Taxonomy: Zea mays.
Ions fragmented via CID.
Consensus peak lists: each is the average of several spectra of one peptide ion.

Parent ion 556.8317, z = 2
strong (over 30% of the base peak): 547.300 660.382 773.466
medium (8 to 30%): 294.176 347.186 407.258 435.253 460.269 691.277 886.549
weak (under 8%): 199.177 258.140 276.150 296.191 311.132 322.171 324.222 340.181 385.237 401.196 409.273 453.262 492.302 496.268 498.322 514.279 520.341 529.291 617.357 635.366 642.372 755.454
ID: EPIIISIAEK
ID confidence: 99%
Molecular formula: C51H89N11O16
Explained intensity: 80%
Cleavages seen: 8 of 9
Order taken from the database: E9-K10
Marked peaks:
- y2-H2O, 258.140
- y2, 276.150
- b3-H2O, 322.171
- int. PII, 324.222
- b3, 340.181
- y3, 347.186
- int. ISIA, 385.237
- int. SIAE, 401.196
- b4-H2O, 435.253
- b4, 453.262
- y4, 460.269
- y9++, 492.302
- y5-H2O, 529.291
- y5, 547.300
- b6-H2O, 635.366
- y6-H2O, 642.372
- y6, 660.382
- y7-H2O, 755.454
- y7, 773.466
- y8, 886.549